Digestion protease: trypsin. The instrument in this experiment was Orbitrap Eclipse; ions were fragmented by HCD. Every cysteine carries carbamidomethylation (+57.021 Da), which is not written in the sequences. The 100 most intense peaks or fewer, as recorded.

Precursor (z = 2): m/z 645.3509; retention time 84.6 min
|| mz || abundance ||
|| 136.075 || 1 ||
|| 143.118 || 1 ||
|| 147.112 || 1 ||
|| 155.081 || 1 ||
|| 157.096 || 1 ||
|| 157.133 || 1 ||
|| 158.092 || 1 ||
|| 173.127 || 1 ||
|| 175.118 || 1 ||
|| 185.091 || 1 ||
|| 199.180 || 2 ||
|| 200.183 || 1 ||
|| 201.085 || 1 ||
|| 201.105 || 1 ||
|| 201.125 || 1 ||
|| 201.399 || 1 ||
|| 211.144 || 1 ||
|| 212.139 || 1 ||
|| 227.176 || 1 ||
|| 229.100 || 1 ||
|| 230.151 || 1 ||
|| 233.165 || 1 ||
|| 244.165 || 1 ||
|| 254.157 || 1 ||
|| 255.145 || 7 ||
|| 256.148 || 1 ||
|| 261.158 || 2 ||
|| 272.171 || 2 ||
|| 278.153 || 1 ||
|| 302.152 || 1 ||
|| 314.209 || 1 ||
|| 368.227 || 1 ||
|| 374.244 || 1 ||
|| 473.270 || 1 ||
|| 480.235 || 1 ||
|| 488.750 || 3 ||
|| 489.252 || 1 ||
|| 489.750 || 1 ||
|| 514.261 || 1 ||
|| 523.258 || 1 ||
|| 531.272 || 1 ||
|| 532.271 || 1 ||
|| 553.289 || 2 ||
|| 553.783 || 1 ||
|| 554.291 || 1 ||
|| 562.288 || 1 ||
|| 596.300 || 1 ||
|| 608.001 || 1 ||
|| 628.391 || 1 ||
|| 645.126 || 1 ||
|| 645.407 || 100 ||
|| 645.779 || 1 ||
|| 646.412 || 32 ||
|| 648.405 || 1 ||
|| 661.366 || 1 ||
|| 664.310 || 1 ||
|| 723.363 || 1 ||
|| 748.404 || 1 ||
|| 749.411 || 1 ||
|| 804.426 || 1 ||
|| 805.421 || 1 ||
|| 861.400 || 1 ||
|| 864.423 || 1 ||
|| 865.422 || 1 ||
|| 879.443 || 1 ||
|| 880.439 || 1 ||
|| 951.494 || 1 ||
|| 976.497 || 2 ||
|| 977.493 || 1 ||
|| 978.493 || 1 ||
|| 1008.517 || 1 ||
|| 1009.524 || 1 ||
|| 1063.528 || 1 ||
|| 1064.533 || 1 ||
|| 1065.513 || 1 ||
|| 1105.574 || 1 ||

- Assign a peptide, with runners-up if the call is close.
  LLSPMSVNAVMK
Reliability: secure, 99%

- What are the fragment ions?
  147.11: y1
278.15: y2
661.37: y6
748.40: y7
879.44: y8
976.50: y9
488.75: y9^2
1063.53: y10
532.27: y10^2
227.18: b2
314.21: b3
480.24: y9-NH3^2
523.26: y10-H2O^2
199.18: a2
302.15: internal AVM
200.18: a2 M+1
489.25: y9^2 M+1
489.75: y9^2 M+2
749.41: y7 M+1
880.44: y8 M+1
977.49: y9 M+1
978.49: y9 M+2
1064.53: y10 M+1

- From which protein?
  T-complex protein 1 subunit delta (Cct4, A0A8C2MDL6), residues 182 to 193.